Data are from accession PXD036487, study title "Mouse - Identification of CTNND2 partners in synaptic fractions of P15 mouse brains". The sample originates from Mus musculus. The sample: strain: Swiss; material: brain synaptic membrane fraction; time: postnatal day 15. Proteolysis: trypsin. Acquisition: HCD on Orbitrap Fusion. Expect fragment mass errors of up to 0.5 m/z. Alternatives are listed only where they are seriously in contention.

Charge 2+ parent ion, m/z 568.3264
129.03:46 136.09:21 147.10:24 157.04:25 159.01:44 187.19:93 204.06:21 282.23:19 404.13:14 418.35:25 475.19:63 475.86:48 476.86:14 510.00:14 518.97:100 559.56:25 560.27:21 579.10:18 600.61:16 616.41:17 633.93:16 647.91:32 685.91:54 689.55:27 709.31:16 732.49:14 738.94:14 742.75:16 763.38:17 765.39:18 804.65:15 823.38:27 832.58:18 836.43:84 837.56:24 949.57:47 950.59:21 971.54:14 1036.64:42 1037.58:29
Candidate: VSLFERVTGK
Reliability: 0.99
Molecular formula: C51H86N14O15
Calculated monoisotopic mass: 1134.6397 Da
Error: -1.3 ppm
Explained intensity: 65%
Organism: Mus musculus
Measured neutral mass: 1134.638 Da
Peak labels: y1-H2O 129.03, y1 147.10, a2 159.01, b2 187.19, y2 204.06, b3-H2O 282.23, y4 404.13, y8(2+) 475.19, y9-H2O(2+) 510.00, y9(2+) 518.97, precursor-H2O(2+) 559.56, y5 560.27, y6 689.55, b6 732.49, y7 836.43, y7 iso1 837.56, y8 949.57, y8 iso1 950.59, b9-H2O 971.54, y9 1036.64, y9 iso1 1037.58